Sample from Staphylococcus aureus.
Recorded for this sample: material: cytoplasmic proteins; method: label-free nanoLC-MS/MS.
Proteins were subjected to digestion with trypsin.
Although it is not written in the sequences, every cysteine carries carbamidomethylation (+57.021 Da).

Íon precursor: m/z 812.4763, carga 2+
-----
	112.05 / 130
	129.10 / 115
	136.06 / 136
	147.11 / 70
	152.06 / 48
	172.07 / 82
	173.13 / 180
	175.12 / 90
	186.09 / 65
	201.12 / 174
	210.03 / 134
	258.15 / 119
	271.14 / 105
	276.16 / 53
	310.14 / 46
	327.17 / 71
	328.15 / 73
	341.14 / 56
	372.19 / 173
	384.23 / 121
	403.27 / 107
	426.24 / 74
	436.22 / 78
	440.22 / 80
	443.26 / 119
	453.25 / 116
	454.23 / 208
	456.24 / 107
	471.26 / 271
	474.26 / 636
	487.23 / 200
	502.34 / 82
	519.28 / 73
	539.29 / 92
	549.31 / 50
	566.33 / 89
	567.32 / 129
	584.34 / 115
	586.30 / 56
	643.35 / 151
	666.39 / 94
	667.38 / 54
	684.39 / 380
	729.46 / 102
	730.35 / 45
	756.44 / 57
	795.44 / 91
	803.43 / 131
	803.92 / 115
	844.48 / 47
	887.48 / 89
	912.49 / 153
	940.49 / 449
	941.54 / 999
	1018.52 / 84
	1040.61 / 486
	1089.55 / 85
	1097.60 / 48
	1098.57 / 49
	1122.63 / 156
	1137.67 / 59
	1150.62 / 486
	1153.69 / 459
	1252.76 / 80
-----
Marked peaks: y1 +K (147.11), y3 +KQ (403.27), y4 +V (502.34), y6 +QV (729.46), y7 +D (844.48), y8 +P (941.54), y9 +V (1040.61), y10 +I (1153.69), y11 +V (1252.76), b2 +SL (201.12), b3 +G (258.15), b4 +N (372.19), b5 +V (471.26), b6 +I (584.34), b11 (1122.63), y1-18 (129.10), b5-18 (453.25), b5-17 (454.23), b6-18 (566.33), b6-17 (567.32), b7-17 (666.39), a2 (173.13), a5 (443.26), GN internal (172.07), GNV internal (271.14), PDQ internal (341.14), LGNV internal (384.23), VPDQ internal (440.22), PDQVVK internal (667.38)
Match: SLGNVIVPDQVVKQK [99%]
Modified residues: none; Molecular formula: C72H126N20O22; Error: +1.5 ppm; Explained intensity: 52%; Observed mass: 1622.938 Da; Order not fixed by the main ion series: S1-L2, Q10-V11, K13-Q14
Apparently also in the isolation window: RSGADVSGPIPLPTEK/2 at m/z 812.44, with y2 (276.16), y4 (474.26), b5 (487.23), b6 (586.30), y6 (684.39), b8 (730.35), b10 (940.49), b12 (1150.62)